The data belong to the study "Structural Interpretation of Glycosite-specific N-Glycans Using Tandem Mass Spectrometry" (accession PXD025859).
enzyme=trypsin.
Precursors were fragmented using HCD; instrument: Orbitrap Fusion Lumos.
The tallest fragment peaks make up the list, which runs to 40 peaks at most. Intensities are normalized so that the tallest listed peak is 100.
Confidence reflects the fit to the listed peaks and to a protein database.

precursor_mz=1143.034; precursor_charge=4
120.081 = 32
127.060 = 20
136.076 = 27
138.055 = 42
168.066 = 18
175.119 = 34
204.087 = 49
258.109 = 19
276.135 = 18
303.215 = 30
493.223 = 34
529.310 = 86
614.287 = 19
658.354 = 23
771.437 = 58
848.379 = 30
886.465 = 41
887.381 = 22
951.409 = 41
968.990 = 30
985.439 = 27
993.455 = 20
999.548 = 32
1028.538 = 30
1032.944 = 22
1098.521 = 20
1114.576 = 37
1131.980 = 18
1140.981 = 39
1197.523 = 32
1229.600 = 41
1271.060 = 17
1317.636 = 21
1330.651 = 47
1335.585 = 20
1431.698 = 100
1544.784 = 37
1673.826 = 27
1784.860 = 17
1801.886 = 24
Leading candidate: KPQSYEDHIESQSEDQYSELFQVQEITTDDIDLEPEKR
Probability correct: 0.99
Runners-up: nothing close
PTMs: none; Elemental formula: C196H298N50O76; Share of listed intensity explained: 81%; Bond coverage: 24 of 37; Source protein: DmX-like protein 2 (Dmxl2, Q8BPN8); Location: 1451-1488; Taxon: Mus musculus; Neutral mass: 4568.107 Da
Marked peaks:
120.081 = 32 [imm(F)]
127.060 = 20 [unknown]
136.076 = 27 [imm(Y)]
138.055 = 42 [unknown]
168.066 = 18 [unknown]
175.119 = 34 [y1]
204.087 = 49 [unknown]
258.109 = 19 [QE internal]
276.135 = 18 [FQ internal]
303.215 = 30 [y2]
493.223 = 34 [b8^2]
529.310 = 86 [y4]
614.287 = 19 [b10^2]
658.354 = 23 [y5]
771.437 = 58 [y6]
848.379 = 30 [b7]
886.465 = 41 [y7]
887.381 = 22 [b15^2]
951.409 = 41 [b16^2]
968.990 = 30 [unknown]
985.439 = 27 [b8]
993.455 = 20 [unknown]
999.548 = 32 [y8]
1028.538 = 30 [unknown]
1032.944 = 22 [b17^2]
1098.521 = 20 [b9]
1114.576 = 37 [y9]
1131.980 = 18 [b19-H2O^2]
1140.981 = 39 [b19^2]
1197.523 = 32 [b20^2]
1229.600 = 41 [y10]
1271.060 = 17 [b21^2]
1317.636 = 21 [unknown]
1330.651 = 47 [y11]
1335.585 = 20 [unknown]
1431.698 = 100 [y12]
1544.784 = 37 [y13]
1673.826 = 27 [y14]
1784.860 = 17 [y15-NH3]
1801.886 = 24 [y15]